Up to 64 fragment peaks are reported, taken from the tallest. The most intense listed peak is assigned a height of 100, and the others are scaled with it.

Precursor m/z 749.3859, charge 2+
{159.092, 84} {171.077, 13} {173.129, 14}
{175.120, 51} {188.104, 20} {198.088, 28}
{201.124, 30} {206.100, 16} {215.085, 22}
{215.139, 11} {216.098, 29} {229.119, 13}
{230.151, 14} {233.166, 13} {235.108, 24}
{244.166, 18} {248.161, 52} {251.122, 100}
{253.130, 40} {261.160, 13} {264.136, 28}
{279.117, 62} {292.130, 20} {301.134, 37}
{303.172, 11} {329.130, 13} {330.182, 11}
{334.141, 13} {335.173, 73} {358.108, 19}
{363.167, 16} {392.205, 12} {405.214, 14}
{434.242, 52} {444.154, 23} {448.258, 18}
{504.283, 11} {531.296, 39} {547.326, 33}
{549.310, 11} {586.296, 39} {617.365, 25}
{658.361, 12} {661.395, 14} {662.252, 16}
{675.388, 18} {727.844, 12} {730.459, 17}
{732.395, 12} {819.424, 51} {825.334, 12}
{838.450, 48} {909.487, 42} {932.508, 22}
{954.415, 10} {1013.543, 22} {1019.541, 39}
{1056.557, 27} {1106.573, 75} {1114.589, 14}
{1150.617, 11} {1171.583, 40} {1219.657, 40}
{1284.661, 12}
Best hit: MFLSSISDISIER [near certain]
Modified residues: none
Elemental formula: C65H108N16O22S
Error: +1.8 ppm
Cleavages seen: 9 of 12
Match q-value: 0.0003
From protein: Ubiquitin thioesterase OTU (733039, A0A8R2GAI8)
Residues whose order the peaks leave open: M1-F2, S10-E12
Marked peaks: 175.120 = y1+; 504.283 = y4+; 617.365 = y5+; 732.395 = y6+; 819.424 = y7+; 932.508 = y8+; 1019.541 = y9+; 1106.573 = y10+; 1219.657 = y11+; 279.117 = b2+; 392.205 = b3+; 251.122 = a2+

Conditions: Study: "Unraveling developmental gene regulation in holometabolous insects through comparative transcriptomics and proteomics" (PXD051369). The biological source of the sample is Bombyx mori. Experimental condition: material: whole animal; time: pupa, day 3 post-pupation; stage: pupa. Proteolytic enzyme: trypsin. Peptides were fragmented with HCD and the spectra were recorded on Orbitrap Exploris 480.